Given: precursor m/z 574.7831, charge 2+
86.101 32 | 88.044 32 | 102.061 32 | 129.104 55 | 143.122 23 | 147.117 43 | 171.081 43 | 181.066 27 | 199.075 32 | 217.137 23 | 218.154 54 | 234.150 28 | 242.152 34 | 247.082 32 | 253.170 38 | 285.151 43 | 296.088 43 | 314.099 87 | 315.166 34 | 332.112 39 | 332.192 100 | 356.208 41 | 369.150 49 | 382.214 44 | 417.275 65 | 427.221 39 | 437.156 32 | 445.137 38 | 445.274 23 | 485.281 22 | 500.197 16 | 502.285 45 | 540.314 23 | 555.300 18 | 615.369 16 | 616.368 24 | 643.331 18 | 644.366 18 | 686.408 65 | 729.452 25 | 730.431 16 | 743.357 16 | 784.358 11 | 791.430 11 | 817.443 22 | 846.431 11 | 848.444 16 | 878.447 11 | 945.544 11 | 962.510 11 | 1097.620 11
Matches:
* ESDMLAGLNAK (confidence 99%)
Modified residues: none
Chemical formula: C47H81N13O18S
Monoisotopic mass: 1147.5543 Da
Share of listed intensity explained: 45%
Bonds covered: 7 of 10
Protein: D-glycero-beta-D-manno-heptose-1,7-bisphosphate 7-phosphatase (gmhB, O25531)
Organism: Helicobacter pylori
Assignments:
86.101 32 "n/a" | 88.044 32 "n/a" | 102.061 32 "n/a" | 129.104 55 "y1-H2O" | 143.122 23 "n/a" | 147.117 43 "y1" | 171.081 43 "n/a" | 181.066 27 "n/a" | 199.075 32 "b2-H2O" | 217.137 23 "n/a" | 218.154 54 "y2" | 234.150 28 "n/a" | 242.152 34 "int LAG" | 247.082 32 "n/a" | 253.170 38 "n/a" | 285.151 43 "int GLN" | 296.088 43 "n/a" | 314.099 87 "b3-H2O" | 315.166 34 "y3-NH3" | 332.112 39 "b3" | 332.192 100 "y3" | 356.208 41 "n/a" | 369.150 49 "n/a" | 382.214 44 "n/a" | 417.275 65 "n/a" | 427.221 39 "n/a" | 437.156 32 "n/a" | 445.137 38 "b4-H2O" | 445.274 23 "y4" | 485.281 22 "y5-NH3" | 500.197 16 "n/a" | 502.285 45 "y5" | 540.314 23 "n/a" | 555.300 18 "n/a" | 615.369 16 "n/a" | 616.368 24 "n/a" | 643.331 18 "n/a" | 644.366 18 "n/a" | 686.408 65 "y7" | 729.452 25 "n/a" | 730.431 16 "n/a" | 743.357 16 "n/a" | 784.358 11 "n/a" | 791.430 11 "n/a" | 817.443 22 "y8" | 846.431 11 "n/a" | 848.444 16 "n/a" | 878.447 11 "n/a" | 945.544 11 "n/a" | 962.510 11 "n/a" | 1097.620 11 "n/a"

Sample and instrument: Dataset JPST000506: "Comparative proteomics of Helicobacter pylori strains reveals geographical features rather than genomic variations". Recorded for this sample: organism: Helicobacter pylori. The digesting enzyme was trypsin.